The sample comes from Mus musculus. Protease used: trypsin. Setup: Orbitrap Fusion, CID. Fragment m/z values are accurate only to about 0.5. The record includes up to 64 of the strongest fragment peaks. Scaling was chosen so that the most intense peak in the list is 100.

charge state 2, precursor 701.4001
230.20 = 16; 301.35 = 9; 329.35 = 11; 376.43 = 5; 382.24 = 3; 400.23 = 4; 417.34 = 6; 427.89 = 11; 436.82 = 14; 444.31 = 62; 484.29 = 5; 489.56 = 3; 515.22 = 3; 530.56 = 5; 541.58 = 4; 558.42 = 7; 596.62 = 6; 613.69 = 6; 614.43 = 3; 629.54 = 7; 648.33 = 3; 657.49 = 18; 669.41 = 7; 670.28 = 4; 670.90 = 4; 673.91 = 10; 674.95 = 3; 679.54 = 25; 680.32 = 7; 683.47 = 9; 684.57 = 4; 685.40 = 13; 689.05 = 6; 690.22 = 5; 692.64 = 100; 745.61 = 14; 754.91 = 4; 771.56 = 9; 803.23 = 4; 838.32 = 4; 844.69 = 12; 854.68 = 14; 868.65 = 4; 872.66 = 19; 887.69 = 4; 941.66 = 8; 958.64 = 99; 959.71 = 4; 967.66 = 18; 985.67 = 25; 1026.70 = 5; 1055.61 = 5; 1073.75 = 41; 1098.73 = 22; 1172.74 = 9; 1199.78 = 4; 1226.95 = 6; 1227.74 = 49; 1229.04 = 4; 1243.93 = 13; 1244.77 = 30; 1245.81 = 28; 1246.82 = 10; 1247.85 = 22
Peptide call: (tmt)-VDNVNTIIER (0.99)
Modifications: a TMT 6/10/11-plex tag on the N-terminus; Formula: C57[13C]4H105N16[15N]O20; Theoretical neutral mass: 1400.7826 Da; Precursor mass error: +2.1 ppm; Protein's organism: Mus musculus; Precursor neutral mass: 1400.786 Da
Labelled peaks:
692.64 → p-18^2+
958.64 → y8
444.31 → b2
1227.74 → b9
1073.75 → y9
985.67 → b7
1098.73 → b8
872.66 → b6
967.66 → b7-18
657.49 → b4
745.61 → y6
844.69 → y7
329.35 → b1
301.35 → a1
771.56 → b5
941.66 → y8-17
558.42 → b3
629.54 → a4
417.34 → y3
1055.61 → y9-18
959.71 → y8 M+1
1199.78 → a9
400.23 → y3-17
614.43 → y5-17